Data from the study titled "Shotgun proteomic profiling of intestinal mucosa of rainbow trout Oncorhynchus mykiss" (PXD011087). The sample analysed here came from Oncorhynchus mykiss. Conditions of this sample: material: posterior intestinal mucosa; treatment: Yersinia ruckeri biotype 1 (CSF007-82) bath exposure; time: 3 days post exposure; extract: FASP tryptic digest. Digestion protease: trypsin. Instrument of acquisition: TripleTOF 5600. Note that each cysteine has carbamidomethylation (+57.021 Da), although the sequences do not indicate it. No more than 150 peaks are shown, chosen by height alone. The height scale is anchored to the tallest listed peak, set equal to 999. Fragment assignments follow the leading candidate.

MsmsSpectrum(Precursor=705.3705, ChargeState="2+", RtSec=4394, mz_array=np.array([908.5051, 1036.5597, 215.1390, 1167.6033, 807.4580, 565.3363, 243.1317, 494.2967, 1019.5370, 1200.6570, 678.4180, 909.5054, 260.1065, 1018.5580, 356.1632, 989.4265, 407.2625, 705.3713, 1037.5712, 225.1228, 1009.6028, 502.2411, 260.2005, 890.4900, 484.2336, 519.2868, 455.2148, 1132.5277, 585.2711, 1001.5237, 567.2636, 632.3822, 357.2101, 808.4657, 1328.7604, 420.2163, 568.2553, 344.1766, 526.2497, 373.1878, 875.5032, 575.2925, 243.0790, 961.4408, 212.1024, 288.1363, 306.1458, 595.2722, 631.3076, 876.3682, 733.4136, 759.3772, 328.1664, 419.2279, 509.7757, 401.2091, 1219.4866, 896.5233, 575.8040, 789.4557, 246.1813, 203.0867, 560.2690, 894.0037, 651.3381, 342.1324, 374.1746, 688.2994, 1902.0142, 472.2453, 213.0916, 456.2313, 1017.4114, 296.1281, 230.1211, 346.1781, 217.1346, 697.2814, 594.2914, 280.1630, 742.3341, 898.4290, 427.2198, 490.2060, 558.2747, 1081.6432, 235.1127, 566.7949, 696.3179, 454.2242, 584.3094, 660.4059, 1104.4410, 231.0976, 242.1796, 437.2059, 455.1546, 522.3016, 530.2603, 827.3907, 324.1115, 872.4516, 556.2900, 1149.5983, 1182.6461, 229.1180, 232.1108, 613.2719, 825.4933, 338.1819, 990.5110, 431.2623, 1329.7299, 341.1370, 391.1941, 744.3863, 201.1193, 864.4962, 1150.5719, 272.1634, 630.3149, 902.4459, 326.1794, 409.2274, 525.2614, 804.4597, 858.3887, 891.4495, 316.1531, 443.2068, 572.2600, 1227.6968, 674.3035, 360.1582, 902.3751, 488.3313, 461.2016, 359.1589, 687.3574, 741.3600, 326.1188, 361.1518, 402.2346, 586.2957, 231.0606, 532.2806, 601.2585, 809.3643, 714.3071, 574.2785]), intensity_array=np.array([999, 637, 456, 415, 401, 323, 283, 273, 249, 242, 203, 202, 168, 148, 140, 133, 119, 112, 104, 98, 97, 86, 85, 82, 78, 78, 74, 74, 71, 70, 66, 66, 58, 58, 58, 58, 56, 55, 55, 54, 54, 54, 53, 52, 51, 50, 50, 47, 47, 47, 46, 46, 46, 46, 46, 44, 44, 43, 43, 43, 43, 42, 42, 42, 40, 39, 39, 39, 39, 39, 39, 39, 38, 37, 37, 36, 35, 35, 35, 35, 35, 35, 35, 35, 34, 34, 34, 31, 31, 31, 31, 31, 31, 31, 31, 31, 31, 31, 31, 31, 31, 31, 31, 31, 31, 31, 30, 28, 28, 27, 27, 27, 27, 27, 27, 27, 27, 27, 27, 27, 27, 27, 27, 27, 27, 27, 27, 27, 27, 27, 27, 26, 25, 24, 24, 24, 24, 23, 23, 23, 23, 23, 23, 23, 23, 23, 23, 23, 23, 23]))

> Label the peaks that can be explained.
y2 +LK 260.2005, y3 +F 407.2625, y4 +S 494.2967, y5 +A 565.3363, y6 +L 678.4180, y7 +E 807.4580, y8 +T 908.5051, y9 +Q 1036.5597, y10 +M 1167.6033, y10^2 584.3094, b2 +EL 243.1317, b3 +M 374.1746, b4 +Q 502.2411, y6-H2O 660.4059, y7-H2O 789.4557, y8-H2O 890.4900, y9-H2O 1018.5580, y9-NH3 1019.5370, y9-H2O^2 509.7757, y10-H2O 1149.5983, y10-NH3 1150.5719, y10-H2O^2 575.2925, y10-NH3^2 575.8040, b2-H2O 225.1228, b3-H2O 356.1632, b5-H2O 585.2711, b6-H2O 714.3071, b7-H2O 827.3907, b8-H2O 898.4290, b10-H2O 1132.5277, a2 215.1390, a3 346.1781, p^2 705.3713, int TE 231.0976, int MQ-CO 232.1108, int MQ 260.1065, int ASF-H2O 288.1363, int ASF 306.1458, int MQT 361.1518, int LMQ 373.1878, int LASF 419.2279, y7+i 808.4657, y8+i 909.5054, y9+i 1037.5712

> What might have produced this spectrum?
1. ELMQTELASFLK, 0.99

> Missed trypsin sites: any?
Zero.

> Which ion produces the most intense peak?
m/z 908.5051 is due to y8, that is, the last 8 residues (TELASFLK), charge 1+.

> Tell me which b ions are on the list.
b2, b3 and b4.